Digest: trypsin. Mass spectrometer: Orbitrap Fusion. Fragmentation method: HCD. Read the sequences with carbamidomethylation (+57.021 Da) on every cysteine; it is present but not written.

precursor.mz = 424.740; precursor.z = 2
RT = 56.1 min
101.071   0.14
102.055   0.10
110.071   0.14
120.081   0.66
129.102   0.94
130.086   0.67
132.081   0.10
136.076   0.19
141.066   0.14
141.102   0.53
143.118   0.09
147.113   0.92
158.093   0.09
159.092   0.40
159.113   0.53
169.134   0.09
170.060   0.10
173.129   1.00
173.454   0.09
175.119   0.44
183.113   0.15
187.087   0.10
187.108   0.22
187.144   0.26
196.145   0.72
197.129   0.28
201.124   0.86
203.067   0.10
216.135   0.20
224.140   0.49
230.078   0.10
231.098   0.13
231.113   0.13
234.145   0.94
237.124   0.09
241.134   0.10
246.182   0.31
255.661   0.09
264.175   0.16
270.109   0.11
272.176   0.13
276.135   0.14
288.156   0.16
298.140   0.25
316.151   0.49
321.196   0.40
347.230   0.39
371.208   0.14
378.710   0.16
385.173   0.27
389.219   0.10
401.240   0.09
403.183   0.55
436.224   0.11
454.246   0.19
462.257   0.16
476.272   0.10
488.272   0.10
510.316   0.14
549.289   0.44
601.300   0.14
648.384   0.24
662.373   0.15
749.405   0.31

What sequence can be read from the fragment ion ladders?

The neutral mass calculated from the precursor m/z 424.740 and charge 2+ is 847.465 Da.

From a start of water plus a proton (19.018), the y ions read from the C-terminal end:
y1 147.113: +128.095 = K
y2 234.145: +87.032 = S
y3 347.230: +113.085 = L/I
y4 462.257: +115.027 = D
y5 549.289: +87.032 = S
y6 662.373: +113.084 = L/I
y7 749.405: +87.032 = S
End of the y ladder to MH+: 99.07 = V

So the match is VSLSDISK, and its mass works out to 847.465 Da. The mass differences alone cannot distinguish L from I.

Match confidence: 0.99
Peak identities: 147.113 y1 | 234.145 y2 | 347.230 y3 | 462.257 y4 | 549.289 y5 | 662.373 y6 | 749.405 y7 | 187.108 b2 | 129.102 y1-H2O | 130.086 y1-NH3 | 216.135 y2-H2O | 159.113 a2 | 288.156 SLS internal | 298.140 LSD-H2O internal | 316.151 LSD internal | 403.183 SLSD internal